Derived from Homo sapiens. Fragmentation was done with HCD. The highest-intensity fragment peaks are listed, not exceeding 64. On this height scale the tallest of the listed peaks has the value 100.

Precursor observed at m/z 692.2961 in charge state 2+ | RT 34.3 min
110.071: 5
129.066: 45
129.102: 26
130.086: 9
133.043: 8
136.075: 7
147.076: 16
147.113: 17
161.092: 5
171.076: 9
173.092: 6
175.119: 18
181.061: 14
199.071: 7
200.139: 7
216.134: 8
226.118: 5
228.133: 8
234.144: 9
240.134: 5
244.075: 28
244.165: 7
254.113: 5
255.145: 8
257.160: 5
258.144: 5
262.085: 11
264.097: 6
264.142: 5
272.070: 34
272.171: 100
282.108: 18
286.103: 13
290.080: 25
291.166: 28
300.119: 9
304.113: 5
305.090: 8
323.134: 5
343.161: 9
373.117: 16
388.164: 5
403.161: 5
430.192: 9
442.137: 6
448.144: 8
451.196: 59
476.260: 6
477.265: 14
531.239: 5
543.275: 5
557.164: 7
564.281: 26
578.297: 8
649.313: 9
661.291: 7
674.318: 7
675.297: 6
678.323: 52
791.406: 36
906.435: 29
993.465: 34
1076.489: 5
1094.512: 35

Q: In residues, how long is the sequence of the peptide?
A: Residue count: 12.

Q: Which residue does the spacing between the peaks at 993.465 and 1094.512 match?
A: Observed 101.047, residue mass 101.048, matched to threonine (T).

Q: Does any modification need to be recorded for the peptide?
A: Yes. Modification list: carbamidomethylation on C2 and carbamidomethylation on C9.

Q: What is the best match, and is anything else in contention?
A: EC(cam)TSDINLC(cam)GSK 99%

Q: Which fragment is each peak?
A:
- y4, 451.196
- y6, 678.323
- y7, 791.406
- y10, 1094.512
- y9, 993.465
- b2-H2O, 272.070
- y8, 906.435
- y3, 291.166
- y1-H2O, 129.102
- y5, 564.281
- b2, 290.080
- y1, 147.113
- b3-H2O, 373.117
- internal TSD-H2O, 286.103
- a2, 262.085
- internal SDIN, 430.192
- internal DIN, 343.161
- y2, 234.144
- y1-NH3, 130.086
- imm. C(cam), 133.043
- internal IN, 228.133
- internal C(cam)GS, 305.090
- y2-H2O, 216.134
- internal IN-CO, 200.139
- y6-NH3, 661.291
- internal NLC(cam), 388.164
- internal TSD, 304.113